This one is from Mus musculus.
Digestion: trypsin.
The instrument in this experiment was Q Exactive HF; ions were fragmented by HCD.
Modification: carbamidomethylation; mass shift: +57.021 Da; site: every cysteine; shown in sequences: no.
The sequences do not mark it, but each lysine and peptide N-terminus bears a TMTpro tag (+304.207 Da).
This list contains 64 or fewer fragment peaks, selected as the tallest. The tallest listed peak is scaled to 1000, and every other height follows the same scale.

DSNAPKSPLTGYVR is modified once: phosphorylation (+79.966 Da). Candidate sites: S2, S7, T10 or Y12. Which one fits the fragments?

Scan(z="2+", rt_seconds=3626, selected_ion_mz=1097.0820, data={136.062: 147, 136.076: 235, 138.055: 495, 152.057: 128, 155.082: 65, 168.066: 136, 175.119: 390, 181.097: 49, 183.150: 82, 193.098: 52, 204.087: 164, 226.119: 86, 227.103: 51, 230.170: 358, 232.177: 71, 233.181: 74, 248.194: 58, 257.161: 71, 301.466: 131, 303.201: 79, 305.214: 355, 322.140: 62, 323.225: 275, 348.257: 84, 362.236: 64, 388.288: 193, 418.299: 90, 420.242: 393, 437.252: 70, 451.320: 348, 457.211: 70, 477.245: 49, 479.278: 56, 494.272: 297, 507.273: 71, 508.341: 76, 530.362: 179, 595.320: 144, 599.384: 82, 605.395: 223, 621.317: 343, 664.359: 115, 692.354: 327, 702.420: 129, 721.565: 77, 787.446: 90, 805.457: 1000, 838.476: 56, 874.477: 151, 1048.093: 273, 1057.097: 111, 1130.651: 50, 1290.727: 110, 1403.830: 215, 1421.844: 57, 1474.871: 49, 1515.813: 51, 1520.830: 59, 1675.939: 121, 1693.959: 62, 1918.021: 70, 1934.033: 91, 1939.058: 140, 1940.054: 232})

Putting the modification on S7 matches y5 at 595.320 and y7 at 805.457; putting it on T10 does not. The ion evidence from b2 at 507.273, b3 at 621.317 and b4 at 692.354 matches a modified S7 and not a modification on S2. Fits S7, not Y12: y4 at 494.272, y5 at 595.320 and y7 at 805.457. S7 is the site: DSNAPKS(+79.97)PLTGYVR.

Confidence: high
Ion assignments: 175.119 -> y1, 437.252 -> y3, 494.272 -> y4, 595.320 -> y5, 805.457 -> y7, 420.242 -> b1, 507.273 -> b2, 621.317 -> b3, 692.354 -> b4, 257.161 -> y2-NH3, 477.245 -> y4-NH3, 787.446 -> y7-H2O, 874.477 -> y8-H3PO4, 1403.830 -> y10-H3PO4, 702.420 -> y10-H3PO4++, 1474.871 -> y11-H3PO4, 1675.939 -> y13-H3PO4, 838.476 -> y13-H3PO4++, 1290.727 -> b7-H3PO4, 479.278 -> a2, 664.359 -> a4, 1048.093 -> parent-H3PO4++, 322.140 -> internal-TGY, 530.362 -> internal-PK, 136.076 -> Imm-Y, 305.214 -> tag ion